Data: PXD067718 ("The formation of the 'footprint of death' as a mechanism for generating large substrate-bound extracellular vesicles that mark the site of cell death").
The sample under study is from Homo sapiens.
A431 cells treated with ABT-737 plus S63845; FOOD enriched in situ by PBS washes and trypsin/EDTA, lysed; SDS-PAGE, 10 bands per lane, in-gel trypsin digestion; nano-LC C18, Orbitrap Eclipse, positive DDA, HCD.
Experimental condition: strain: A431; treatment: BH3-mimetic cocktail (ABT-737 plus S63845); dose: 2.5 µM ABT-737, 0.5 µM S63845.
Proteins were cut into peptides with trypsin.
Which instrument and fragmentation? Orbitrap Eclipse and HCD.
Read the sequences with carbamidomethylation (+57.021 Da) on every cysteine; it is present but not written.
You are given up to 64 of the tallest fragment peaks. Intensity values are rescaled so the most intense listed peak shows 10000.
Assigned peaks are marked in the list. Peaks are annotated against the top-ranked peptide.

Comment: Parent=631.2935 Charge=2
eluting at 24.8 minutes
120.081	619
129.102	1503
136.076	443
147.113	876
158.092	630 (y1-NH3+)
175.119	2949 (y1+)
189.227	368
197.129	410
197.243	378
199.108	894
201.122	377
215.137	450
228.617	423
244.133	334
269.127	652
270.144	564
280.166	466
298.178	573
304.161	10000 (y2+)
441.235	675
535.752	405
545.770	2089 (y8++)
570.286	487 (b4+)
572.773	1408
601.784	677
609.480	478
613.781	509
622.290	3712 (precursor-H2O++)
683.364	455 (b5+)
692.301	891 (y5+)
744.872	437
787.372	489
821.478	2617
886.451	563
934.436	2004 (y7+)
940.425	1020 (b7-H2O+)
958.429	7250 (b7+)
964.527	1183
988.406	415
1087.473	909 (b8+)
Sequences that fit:
* [Acetyl]-ERLELCDER (50%)